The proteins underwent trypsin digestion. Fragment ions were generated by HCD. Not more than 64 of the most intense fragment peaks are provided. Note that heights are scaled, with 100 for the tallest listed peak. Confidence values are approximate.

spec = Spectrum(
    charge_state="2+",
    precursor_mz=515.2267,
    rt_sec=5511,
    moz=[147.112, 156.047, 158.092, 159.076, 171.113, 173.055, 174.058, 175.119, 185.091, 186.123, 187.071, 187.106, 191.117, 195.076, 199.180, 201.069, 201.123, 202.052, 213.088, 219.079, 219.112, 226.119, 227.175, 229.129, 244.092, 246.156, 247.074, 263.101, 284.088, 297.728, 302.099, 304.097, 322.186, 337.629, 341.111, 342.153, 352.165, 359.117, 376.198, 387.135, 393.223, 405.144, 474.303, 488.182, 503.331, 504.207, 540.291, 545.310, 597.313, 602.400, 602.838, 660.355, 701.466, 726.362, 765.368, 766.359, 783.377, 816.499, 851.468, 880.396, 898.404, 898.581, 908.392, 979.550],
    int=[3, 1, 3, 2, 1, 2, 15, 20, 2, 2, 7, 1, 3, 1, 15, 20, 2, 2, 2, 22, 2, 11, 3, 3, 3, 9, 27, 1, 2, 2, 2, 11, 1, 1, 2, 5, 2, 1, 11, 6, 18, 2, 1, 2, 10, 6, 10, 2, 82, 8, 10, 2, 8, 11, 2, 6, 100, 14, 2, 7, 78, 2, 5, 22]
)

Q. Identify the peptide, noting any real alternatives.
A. MDGEGFFAR (near certain, 99%)

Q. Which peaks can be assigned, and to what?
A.
y7 783.377
y5 597.313
y8 898.404
b2 247.074
a2 219.079
y1 175.119
y3 393.223
y3-NH3 376.198
y6 726.362
b3 304.097
y4 540.291
y2 246.156
int(GE) 187.071
y8-H2O 880.396
y1-NH3 158.092
y2-NH3 229.129
int(FA-CO) 191.117
int(GEG) 244.092
int(FA) 219.112
int(DGE) 302.099
int(GFF) 352.165
int(GE-CO) 159.076
y7-H2O 765.368
int(DGE-H2O) 284.088
int(DG) 173.055
int(DGEG) 359.117

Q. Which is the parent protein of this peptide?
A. Peptidase (B9G79_13765, A0A1Z3NAW2, Bdellovibrio bacteriovorus), residues 188 to 196 (other genes whose proteins hold it: 1).